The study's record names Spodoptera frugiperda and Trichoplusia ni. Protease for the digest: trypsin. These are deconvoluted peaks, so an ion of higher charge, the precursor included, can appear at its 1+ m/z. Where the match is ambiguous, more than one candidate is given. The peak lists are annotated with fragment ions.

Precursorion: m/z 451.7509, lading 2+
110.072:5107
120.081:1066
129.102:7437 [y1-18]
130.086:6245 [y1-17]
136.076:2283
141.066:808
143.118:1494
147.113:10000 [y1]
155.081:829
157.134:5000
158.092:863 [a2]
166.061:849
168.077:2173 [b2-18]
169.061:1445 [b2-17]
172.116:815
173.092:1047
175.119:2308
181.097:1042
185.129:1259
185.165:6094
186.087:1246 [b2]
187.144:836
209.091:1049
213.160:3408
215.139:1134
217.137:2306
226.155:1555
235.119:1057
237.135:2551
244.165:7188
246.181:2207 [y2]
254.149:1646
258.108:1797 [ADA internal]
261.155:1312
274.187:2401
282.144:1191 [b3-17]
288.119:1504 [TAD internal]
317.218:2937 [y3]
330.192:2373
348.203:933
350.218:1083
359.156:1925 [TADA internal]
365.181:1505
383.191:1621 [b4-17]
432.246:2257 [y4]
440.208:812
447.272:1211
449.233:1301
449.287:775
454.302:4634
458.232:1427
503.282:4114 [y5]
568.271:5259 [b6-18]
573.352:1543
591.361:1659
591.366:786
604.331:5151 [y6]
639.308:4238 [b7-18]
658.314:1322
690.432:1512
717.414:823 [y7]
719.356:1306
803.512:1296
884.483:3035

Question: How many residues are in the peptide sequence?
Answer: 9 residues long.

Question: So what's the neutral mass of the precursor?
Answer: 901.487 Da, which is the difference m/z − 1.00728 multiplied by 2.

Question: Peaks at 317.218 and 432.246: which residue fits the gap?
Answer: The gap comes to 115.028. The residue that fits is aspartate (D), residue mass 115.027.

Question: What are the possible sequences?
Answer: QGLTADAVK (confidence 0.99)